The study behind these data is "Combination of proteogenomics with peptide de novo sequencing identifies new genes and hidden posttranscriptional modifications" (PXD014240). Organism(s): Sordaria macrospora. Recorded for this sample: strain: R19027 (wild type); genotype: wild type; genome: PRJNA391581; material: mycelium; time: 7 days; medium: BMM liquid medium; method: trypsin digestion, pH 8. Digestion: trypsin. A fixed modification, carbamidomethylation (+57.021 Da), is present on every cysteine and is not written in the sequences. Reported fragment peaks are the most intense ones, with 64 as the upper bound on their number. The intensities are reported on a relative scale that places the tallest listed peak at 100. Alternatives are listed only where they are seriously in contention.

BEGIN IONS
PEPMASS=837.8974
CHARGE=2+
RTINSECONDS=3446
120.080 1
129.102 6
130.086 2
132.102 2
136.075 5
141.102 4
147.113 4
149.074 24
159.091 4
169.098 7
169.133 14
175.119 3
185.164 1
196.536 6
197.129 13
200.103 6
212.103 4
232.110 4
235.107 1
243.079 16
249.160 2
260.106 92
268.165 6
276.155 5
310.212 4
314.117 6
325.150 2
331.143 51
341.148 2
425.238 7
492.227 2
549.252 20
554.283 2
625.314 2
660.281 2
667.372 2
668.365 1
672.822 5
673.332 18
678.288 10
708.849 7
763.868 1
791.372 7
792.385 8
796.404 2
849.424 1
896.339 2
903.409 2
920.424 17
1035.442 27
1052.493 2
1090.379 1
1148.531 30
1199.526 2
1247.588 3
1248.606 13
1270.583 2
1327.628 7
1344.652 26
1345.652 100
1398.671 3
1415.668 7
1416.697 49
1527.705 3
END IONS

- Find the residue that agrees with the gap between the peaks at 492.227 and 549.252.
  The difference is 57.025, which corresponds to glycine (G), residue mass 57.021.

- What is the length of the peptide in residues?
  15 residues.

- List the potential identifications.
  MQAPVLDELEGSEEK
Match confidence: 99%

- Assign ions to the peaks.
  260.106 is b(2), 331.143 is b(3), 1148.531 is y(10), 1035.442 is y(9), 1344.652 is y(12), 549.252 is y(5), 920.424 is y(8), 243.079 is b(2)-NH3, 169.133 is PV-CO internal, 197.129 is PV internal, 678.288 is y(6), 425.238 is PVLD internal, 791.372 is y(7), 1415.668 is y(13), 1327.628 is y(12)-NH3, 169.098 is AP internal, 268.165 is APV internal, 314.117 is b(3)-NH3, 200.103 is QA internal, 129.102 is y(1)-H2O, 276.155 is y(2), 672.822 is y(12)++, 147.113 is y(1), 310.212 is PVL internal, 232.110 is a(2), 141.102 is AP-CO internal, 1247.588 is y(11), 1398.671 is y(13)-NH3, 1270.583 is b(12), 130.086 is y(1)-NH3, 554.283 is PVLDE internal, 903.409 is y(8)-NH3, 492.227 is y(4), 660.281 is y(6)-H2O, 763.868 is y(14)-NH3++